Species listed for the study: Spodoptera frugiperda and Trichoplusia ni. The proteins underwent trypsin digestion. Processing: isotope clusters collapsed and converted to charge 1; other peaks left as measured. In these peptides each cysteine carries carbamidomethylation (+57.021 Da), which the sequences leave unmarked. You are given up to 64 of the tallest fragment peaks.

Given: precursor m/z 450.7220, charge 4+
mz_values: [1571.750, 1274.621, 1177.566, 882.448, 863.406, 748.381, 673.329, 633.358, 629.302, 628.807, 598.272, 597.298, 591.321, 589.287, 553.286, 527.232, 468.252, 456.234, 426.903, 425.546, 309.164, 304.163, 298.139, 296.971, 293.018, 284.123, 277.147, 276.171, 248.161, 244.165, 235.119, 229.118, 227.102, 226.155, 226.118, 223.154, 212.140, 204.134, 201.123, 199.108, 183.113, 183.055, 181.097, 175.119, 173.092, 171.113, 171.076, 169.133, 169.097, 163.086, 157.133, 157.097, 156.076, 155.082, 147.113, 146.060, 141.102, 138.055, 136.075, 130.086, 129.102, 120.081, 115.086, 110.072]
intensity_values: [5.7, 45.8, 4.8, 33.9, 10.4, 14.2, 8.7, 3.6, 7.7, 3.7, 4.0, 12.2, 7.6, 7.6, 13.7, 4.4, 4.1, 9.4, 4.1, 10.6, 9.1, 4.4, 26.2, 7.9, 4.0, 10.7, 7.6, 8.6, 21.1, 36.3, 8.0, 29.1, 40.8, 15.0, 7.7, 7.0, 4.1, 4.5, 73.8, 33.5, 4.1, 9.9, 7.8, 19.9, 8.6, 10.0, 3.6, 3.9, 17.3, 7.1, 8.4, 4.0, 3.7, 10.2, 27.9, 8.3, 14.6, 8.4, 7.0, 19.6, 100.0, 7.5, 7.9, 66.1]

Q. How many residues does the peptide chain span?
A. The peptide is 16 residues long.

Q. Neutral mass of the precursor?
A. By the relation M = (m/z − 1.00728) × 4, M is 1798.859 Da.

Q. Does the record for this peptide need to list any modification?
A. Yes: deamidation on N10.

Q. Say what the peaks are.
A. 147.113 is y1 | 248.161 is y2 | 633.358 is y5 | 748.381 is y6 | 863.406 is y7 | 1177.566 is y10 | 589.287 is y10(2+) | 1274.621 is y11 | 425.546 is y11(3+) | 673.329 is y12(2+) | 1571.750 is y14 | 229.118 is b2 | 129.102 is y1-18 | 130.086 is y1-17 | 628.807 is y11-18(2+) | 629.302 is y11-17(2+) | 201.123 is a2 | 284.123 is int. PAD | 298.139 is int. PEA

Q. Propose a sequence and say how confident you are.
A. VEPEAPADKN(+0.98)DKQETK
How sure: 0.98

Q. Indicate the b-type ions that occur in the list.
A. b2.

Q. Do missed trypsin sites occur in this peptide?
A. missed=2; after K9 and K12.